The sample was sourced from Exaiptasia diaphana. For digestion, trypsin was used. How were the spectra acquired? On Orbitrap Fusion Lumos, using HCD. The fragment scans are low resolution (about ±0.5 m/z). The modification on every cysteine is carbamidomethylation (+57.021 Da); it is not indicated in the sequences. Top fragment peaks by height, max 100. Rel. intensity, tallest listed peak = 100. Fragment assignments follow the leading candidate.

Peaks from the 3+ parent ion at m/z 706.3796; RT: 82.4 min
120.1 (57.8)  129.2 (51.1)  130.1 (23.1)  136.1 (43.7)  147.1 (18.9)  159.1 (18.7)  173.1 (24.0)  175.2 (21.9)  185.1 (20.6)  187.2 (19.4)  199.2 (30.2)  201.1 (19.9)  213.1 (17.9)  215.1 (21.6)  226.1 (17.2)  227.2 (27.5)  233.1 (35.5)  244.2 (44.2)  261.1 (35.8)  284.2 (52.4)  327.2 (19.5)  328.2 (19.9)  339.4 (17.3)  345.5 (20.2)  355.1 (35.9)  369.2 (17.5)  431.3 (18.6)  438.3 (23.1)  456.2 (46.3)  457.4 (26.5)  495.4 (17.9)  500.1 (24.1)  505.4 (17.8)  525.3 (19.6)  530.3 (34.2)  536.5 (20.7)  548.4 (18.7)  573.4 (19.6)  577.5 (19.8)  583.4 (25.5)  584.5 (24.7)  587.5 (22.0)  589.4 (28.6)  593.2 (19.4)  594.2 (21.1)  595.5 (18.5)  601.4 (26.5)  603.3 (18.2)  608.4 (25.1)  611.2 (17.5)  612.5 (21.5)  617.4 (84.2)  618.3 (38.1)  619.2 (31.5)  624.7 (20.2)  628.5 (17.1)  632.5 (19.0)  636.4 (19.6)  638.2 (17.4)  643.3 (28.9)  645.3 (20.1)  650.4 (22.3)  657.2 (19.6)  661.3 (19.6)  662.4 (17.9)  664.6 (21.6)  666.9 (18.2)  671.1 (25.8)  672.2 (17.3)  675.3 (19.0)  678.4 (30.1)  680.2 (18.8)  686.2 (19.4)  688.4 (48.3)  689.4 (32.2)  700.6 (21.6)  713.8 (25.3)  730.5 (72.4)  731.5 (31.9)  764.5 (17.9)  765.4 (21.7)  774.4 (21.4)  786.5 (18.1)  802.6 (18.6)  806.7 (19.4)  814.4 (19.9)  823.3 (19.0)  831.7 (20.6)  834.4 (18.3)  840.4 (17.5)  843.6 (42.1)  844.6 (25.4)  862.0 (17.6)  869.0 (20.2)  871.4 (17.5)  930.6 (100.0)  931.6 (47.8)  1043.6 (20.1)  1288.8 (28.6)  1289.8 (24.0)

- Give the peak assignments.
  y1 +R at 175.2, y5 at 530.3, y6 +S at 617.4, y7 +I at 730.5, y8 +L at 843.6, y9 +S at 930.6, y10 +I at 1043.6, y13 +GST at 1288.8, y16++ +PYI at 831.7, b2 +[+42.0106]-SG at 187.2, b3 +P at 284.2, b4 +A at 355.1, b5 +T at 456.2, a2 at 159.1, a6 at 525.3, a7 at 688.4, y3-H2O or a4 at 327.2, parent-H2O+++ at 700.6, imm. Y at 136.1, y6 13C at 618.3, y7 13C at 731.5, y8 13C at 844.6, y9 13C at 931.6, y13 13C at 1289.8

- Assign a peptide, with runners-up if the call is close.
  * [+42.0106]-SGPATPYIGSTISLISNAGIR, very strong

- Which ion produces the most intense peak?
  For m/z 930.6, the assignment is y9: the last 9 residues (SLISNAGIR), charge 1+.